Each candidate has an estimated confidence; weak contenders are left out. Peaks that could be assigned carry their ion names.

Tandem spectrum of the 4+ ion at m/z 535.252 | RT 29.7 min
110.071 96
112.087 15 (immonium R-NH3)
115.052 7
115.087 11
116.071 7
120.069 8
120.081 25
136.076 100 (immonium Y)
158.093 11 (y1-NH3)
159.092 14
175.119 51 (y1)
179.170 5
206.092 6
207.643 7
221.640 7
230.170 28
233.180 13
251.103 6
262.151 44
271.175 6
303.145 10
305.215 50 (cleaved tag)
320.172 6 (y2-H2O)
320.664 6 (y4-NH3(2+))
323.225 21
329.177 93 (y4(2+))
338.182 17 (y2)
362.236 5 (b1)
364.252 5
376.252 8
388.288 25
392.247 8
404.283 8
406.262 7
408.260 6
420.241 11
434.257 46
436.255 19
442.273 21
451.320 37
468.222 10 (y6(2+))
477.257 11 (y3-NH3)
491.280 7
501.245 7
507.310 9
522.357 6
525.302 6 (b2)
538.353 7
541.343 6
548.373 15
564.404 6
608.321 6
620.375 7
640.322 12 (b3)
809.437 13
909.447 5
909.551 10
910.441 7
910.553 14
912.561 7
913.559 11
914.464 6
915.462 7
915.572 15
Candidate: [+304.2071]-GYDRYEDYDYRYR
Confidence: 0.99
Not ruled out: none
Mods: a TMTpro tag on the N-terminus
Matched intensity: 36%
Bonds covered: 7 of 12
Organism: Homo sapiens
Precursor neutral mass: 2136.979 Da
Residues the ladder does not order: R4-D7, Y8-D9, Y10-R11

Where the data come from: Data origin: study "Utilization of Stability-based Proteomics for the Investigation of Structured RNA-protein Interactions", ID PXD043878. Sample origin: Homo sapiens. Recorded for this sample: strain: LNCaP; material: nuclear lysate. The proteins had been digested by trypsin. The peptide ions were fragmented by HCD; the mass spectrometer was Orbitrap Exploris 480.